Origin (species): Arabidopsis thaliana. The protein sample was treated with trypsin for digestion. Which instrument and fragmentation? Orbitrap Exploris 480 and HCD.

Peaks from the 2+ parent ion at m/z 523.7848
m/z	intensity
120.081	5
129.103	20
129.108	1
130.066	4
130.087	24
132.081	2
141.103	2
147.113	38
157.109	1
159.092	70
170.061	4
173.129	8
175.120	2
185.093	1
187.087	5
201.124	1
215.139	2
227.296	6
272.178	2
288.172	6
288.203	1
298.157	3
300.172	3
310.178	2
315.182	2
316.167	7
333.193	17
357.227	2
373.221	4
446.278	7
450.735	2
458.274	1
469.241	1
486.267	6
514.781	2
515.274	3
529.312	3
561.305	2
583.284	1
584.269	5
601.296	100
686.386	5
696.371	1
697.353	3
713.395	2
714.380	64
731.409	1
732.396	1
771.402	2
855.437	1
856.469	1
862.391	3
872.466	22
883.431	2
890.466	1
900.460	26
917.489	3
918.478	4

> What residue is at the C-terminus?
Lysine [K].

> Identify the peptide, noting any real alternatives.
RSLEDLWK
Confidence: near certain, 99%

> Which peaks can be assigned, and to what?
| m/z | ion |
|---|---|
| 129.103 | y1-H2O |
| 130.087 | y1-NH3 |
| 147.113 | y1 |
| 159.092 | W immonium |
| 173.129 | internal SL-CO |
| 201.124 | internal SL |
| 272.178 | internal LW-CO |
| 300.172 | internal LW |
| 315.182 | y2-H2O |
| 316.167 | y2-NH3 |
| 333.193 | y2 |
| 357.227 | b3 |
| 446.278 | y3 |
| 450.735 | b7^2+ |
| 458.274 | a4 |
| 469.241 | b4-NH3 |
| 486.267 | b4 |
| 514.781 | precursor-H2O^2+ |
| 515.274 | precursor-NH3^2+ |
| 561.305 | y4 |
| 583.284 | b5-H2O |
| 584.269 | b5-NH3 |
| 601.296 | b5 |
| 686.386 | a6 |
| 696.371 | b6-H2O |
| 697.353 | b6-NH3 |
| 714.380 | b6 |
| 872.466 | a7 |
| 883.431 | b7-NH3 |
| 890.466 | y7 |
| 900.460 | b7 |

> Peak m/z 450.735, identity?
The identity of the m/z 450.735 peak is b7^2+: the first 7 residues (RSLEDLW), charge 2+.